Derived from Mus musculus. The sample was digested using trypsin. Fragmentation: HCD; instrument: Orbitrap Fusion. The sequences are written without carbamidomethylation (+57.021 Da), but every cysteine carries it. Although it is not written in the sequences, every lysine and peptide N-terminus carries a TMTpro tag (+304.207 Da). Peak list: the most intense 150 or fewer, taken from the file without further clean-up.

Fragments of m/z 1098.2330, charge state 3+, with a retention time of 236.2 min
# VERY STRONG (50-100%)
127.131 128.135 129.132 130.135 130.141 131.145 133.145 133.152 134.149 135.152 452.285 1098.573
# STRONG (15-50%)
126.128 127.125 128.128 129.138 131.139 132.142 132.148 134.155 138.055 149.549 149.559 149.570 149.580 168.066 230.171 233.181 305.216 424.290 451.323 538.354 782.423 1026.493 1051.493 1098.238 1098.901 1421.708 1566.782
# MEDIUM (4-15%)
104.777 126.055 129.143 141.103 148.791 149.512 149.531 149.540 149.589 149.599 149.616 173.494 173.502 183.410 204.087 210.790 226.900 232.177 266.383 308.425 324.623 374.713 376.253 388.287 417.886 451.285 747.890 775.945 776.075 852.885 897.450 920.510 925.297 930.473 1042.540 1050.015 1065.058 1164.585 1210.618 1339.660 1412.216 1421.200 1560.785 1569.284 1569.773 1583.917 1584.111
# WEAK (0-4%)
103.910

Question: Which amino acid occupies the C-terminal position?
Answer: The residue is lysine (K).

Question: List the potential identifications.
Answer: FPEEDEILEKDEALEDEDSK (confident)

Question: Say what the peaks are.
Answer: y1 = 451.323; y2 = 538.354; y4 = 782.423; y5 = 897.450; y6 = 1026.493; y8 = 1210.618; y9 = 1339.660; y13 2+ = 1065.058; y19 2+ = 1421.200; b1 = 452.285; b6 = 1051.493; b7 = 1164.585; y19-H2O 2+ = 1412.216; a1 = 424.290; precursor 3+ = 1098.238; intact tag = 305.216; tag reporter = 126.128; tag reporter = 127.125; tag reporter = 127.131; tag reporter = 128.128; tag reporter = 128.135; tag reporter = 129.132; tag reporter = 129.138; tag reporter = 129.143; tag reporter = 130.135; tag reporter = 130.141; tag reporter = 131.139; tag reporter = 131.145; tag reporter = 132.142; tag reporter = 132.148; tag reporter = 133.145; tag reporter = 133.152; tag reporter = 134.149; tag reporter = 134.155; tag reporter = 135.152; precursor 3+ isotope = 1098.573; precursor 3+ 2nd isotope = 1098.901; y19 2+ isotope = 1421.708

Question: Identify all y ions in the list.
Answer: y1, y2, y4, y5, y6, y8, y9, y13 and y19.

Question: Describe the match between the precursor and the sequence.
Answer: The calculated m/z is 1098.2307, so the error is +2.1 ppm.

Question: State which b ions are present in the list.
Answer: b1, b6 and b7.

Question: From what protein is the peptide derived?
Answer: Eukaryotic translation initiation factor 2 subunit 2 (Eif2s2, Q99L45), residues 133 to 152.